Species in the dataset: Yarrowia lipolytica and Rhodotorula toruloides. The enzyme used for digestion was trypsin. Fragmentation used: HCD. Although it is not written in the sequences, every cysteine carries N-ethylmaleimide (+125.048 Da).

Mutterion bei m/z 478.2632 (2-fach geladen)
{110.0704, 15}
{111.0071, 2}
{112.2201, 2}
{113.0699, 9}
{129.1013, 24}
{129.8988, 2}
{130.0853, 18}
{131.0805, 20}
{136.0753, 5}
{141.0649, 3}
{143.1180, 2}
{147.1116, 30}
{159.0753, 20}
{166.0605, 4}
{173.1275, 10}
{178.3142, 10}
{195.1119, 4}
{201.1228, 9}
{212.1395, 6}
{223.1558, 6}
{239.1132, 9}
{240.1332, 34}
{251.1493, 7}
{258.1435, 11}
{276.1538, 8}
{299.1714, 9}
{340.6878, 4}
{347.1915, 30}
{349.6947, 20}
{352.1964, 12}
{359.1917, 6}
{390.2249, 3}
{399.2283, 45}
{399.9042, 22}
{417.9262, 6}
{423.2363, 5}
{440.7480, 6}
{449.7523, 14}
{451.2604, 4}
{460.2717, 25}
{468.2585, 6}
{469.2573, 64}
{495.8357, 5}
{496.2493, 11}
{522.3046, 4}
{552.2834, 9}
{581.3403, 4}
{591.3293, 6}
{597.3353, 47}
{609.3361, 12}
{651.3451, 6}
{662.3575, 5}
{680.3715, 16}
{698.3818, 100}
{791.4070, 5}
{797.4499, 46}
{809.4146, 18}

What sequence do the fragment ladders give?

With m/z 478.2632 and charge 2+, the precursor has a neutral mass of 954.512 Da.

For the y series, read from the C-terminus and start from water plus a proton (19.018):
y1 147.1116: +128.0938 = K
y2 276.1538: +129.0422 = E
y3 347.1915: +71.0377 = A
y4 460.2717: +113.0802 = L/I
y5 597.3353: +137.0636 = H
y6 698.3818: +101.0465 = T
y7 797.4499: +99.0681 = V
Spacing between the final y ion and MH+: 158.07 = a gap (could be A + S, or G + T, in either order)

b ions in order from the N-terminus, measured from a proton (1.007):
b2 159.0753: +158.0680 = a gap (could be A + S, or G + T, in either order)
b3 258.1435: +99.0682 = V
b4 359.1917: +101.0482 = T
b5 496.2493: +137.0576 = H
b6 609.3361: +113.0868 = L/I
b7 680.3715: +71.0354 = A
b8 809.4146: +129.0431 = E
End of the b ladder to MH+ - H2O: 128.09 = K

Reading, N- to C-terminus: [158.0680]VTHLAEK (unresolved stretches are given as masses). Each L may be isoleucine.

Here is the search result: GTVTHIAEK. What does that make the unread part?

- GT: calculated 158.069, observed 158.0680
The peptide's calculated mass is 954.513 Da.

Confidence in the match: near certain
Annotated peaks:
* 110.0704 = imm. H
* 129.1013 = y1-H2O
* 130.0853 = y1-NH3
* 131.0805 = a2
* 141.0649 = b2-H2O
* 147.1116 = y1
* 159.0753 = b2
* 173.1275 = int TV-CO
* 201.1228 = int TV
* 223.1558 = int HI-CO
* 239.1132 = int TH
* 240.1332 = b3-H2O
* 251.1493 = int HI
* 258.1435 = b3
* 276.1538 = y2
* 299.1714 = y5++
* 340.6878 = b7++
* 347.1915 = y3
* 349.6947 = y6++
* 352.1964 = int THI
* 359.1917 = b4
* 390.2249 = y7-H2O++
* 399.2283 = y7++
* 423.2363 = int THIA
* 440.7480 = y8-H2O++
* 449.7523 = y8++
* 460.2717 = y4
* 468.2585 = a5
* 469.2573 = precursor-H2O++
* 496.2493 = b5
* 581.3403 = a6
* 591.3293 = b6-H2O
* 597.3353 = y5
* 609.3361 = b6
* 662.3575 = b7-H2O
* 680.3715 = b7
* 698.3818 = y6
* 791.4070 = b8-H2O
* 797.4499 = y7
* 809.4146 = b8